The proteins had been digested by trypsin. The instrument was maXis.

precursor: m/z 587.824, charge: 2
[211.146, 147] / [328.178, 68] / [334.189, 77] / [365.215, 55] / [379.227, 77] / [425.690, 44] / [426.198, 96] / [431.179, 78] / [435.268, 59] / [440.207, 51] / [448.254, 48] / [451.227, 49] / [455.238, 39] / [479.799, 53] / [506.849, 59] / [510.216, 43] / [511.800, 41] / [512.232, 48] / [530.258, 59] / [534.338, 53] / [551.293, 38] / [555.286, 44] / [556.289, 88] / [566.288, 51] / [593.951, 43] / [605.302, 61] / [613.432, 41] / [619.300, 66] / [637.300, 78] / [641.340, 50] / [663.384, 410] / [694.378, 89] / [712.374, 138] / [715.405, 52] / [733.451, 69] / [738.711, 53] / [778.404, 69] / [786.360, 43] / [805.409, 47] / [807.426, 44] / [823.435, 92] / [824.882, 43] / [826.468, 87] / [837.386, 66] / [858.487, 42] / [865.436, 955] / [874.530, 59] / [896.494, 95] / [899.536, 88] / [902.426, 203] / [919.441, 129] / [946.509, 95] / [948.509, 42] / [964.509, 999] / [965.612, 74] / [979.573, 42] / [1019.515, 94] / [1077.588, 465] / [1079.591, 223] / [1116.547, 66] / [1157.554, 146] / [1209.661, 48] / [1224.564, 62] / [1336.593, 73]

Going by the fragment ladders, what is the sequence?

Precursor m/z 587.824, charge 2+, neutral mass 1173.633 Da.

The y series is read from the C-terminus and starts from water plus a proton (19.018):
y(n) 435.268: +416.250 = a stretch of undetermined residues
y(n) 534.338: +99.070 = V
y(n) 663.384: +129.046 = E
y(n) 778.404: +115.020 = D
y(n) 865.436: +87.032 = S
y(n) 964.509: +99.073 = V
y(n) 1077.588: +113.079 = L/I
From the last y ion to the whole peptide (MH+): 97.05 = P

Combined: PLVSDEV[416.250]. These steps give only the mass of each gap. I and L are not distinguished.

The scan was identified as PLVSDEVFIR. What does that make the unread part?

416.250 Da is FIR, whose residues add up to 416.254.
Its calculated mass is 1173.639 Da, and the precursor gives 1173.633.

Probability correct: 0.99
Marked peaks: 211.146 b2, 379.227 b4-18, 435.268 y3, 534.338 y4, 663.384 y5, 778.404 y6, 865.436 y7, 946.509 y8-18, 964.509 y8, 1077.588 y9